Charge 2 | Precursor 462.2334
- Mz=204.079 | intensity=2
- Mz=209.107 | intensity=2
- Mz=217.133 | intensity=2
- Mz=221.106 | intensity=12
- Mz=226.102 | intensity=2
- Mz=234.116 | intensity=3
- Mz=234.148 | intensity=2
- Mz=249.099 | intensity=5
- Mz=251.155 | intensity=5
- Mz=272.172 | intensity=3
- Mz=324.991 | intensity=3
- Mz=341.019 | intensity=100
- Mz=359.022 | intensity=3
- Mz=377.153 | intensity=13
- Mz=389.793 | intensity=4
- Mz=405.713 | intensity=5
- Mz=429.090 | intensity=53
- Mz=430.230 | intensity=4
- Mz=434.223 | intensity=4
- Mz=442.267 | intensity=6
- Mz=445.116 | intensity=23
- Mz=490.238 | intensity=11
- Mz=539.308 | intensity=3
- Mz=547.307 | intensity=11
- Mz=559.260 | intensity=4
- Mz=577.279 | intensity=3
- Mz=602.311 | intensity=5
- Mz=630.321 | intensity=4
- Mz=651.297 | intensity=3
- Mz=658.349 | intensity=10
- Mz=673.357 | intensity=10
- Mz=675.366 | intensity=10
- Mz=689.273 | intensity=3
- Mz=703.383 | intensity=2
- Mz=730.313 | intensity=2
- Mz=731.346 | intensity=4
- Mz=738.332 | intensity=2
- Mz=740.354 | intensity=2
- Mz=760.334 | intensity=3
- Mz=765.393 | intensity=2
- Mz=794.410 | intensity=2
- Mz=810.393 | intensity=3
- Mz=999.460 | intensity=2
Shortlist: {"(-17.03)-QHQLSAEK": "98%"}
Modified residues: cyclisation to pyroglutamate on the N-terminus
Molecular formula: C39H62N12O14
Monoisotopic mass: 922.4508 Da
Explained intensity: 22%
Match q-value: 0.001
Residues whose order the peaks leave open: Q1-H2, A6-K8
What each peak is:
434.223 → y_4+
547.307 → y_5+
675.366 → y_6+
249.099 → b_2+
377.153 → b_3+
490.238 → b_4+
577.279 → b_5+
794.410 → y_7-H2O+
559.260 → b_5-H2O+
760.334 → b_7-NH3+
221.106 → a_2+

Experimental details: Taxonomy: Oncorhynchus mykiss. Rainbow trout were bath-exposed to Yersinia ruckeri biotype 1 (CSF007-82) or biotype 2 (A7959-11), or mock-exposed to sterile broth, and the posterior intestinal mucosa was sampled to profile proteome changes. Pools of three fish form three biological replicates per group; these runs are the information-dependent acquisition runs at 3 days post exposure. The sample: material: posterior intestinal mucosa; treatment: Yersinia ruckeri biotype 1 (CSF007-82) bath exposure; time: 3 days post exposure; extract: FASP tryptic digest. The protease used was trypsin. Instrument of acquisition: TripleTOF 5600.